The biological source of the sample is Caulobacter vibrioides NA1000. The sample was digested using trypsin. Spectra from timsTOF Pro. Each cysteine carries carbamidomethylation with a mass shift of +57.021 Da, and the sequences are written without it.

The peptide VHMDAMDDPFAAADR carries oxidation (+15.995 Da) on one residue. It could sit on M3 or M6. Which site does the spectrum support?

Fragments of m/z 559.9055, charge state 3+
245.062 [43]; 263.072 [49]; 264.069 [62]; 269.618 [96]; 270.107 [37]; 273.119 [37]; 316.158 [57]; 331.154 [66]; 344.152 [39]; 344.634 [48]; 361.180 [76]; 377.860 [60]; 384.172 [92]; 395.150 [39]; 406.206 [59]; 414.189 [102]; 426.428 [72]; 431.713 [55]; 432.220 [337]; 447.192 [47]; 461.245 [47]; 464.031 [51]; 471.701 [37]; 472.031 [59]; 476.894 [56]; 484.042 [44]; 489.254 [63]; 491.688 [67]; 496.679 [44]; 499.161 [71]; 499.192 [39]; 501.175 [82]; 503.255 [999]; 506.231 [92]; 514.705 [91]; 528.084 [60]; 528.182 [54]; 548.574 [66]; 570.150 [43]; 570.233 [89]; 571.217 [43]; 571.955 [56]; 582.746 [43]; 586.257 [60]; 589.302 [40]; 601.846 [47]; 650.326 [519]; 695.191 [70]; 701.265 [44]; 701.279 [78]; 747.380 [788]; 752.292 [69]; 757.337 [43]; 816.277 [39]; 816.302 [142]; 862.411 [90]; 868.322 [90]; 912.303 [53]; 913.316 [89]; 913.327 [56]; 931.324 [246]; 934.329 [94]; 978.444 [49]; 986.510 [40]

Judged by b3 at 384.172, b4 at 499.192 and b5 at 570.233, the fit is to M3 and not to M6. Localized to M3: VHM[Oxidation]DAMDDPFAAADR.

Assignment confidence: very high
Peaks accounted for:
503.26	y5
747.38	y7
650.33	y6
432.22	y4
931.32	b8
816.30	b7
384.17	b3
862.41	y8
913.32	b8-H2O
570.23	b5
701.28	b6
361.18	y3
752.29	b14++
431.71	y8++
263.07	internal M[Oxidation]D
344.15	y3-NH3
499.19	b4
273.12	y2-NH3